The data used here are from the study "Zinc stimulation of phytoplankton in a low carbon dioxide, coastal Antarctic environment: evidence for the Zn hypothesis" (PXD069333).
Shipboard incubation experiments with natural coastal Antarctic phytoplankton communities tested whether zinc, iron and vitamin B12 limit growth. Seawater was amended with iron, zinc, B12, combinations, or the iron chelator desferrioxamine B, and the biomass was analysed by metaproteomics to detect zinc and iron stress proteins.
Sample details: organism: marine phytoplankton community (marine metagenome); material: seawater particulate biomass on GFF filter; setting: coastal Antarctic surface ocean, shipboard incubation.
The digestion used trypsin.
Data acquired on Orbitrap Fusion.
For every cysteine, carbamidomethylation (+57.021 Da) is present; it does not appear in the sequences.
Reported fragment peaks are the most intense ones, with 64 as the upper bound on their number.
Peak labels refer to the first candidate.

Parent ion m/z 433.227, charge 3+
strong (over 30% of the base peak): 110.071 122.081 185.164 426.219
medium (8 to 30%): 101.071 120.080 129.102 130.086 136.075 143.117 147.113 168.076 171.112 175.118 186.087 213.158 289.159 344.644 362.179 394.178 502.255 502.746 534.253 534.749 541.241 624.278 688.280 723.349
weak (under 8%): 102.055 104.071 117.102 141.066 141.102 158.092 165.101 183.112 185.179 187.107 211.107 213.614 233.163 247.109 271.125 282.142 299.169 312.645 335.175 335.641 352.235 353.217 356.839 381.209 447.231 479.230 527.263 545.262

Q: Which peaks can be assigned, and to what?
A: imm Q = 101.071, imm H = 110.071, internal GL-CO = 143.117, y(1)-NH3 = 158.092, internal GL = 171.112, y(1) = 175.118, a(2) = 185.164, internal QG = 186.087, b(2) = 213.158, y(4)(2+) = 213.614, internal VM[Oxidation] = 247.109, y(5)(2+) = 271.125, y(3) = 289.159, internal QGL = 299.169, y(6)-CH4SO(2+) = 312.645, y(6)-H2O(2+) = 335.641, y(6)(2+) = 344.644, y(7)-CH4SO(2+) = 362.179, b(4)-NH3 = 381.209, y(7)(2+) = 394.178, y(4) = 426.219, y(9)-CH4SO(2+) = 447.231, y(9)(2+) = 479.230, y(10)-H2O(2+) = 534.253, y(10)-NH3(2+) = 534.749, y(5) = 541.241, y(6)-CH4SO = 624.278, y(6) = 688.280, y(7)-CH4SO = 723.349

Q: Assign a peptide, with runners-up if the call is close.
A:
1. LVQGLVM[Oxidation]DHGGR [0.99]

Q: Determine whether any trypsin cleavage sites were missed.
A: No missed sites.

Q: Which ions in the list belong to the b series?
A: b2.

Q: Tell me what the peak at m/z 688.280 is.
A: m/z 688.280 corresponds to y(6), i.e. the last 6 residues (MDHGGR), charge 1+.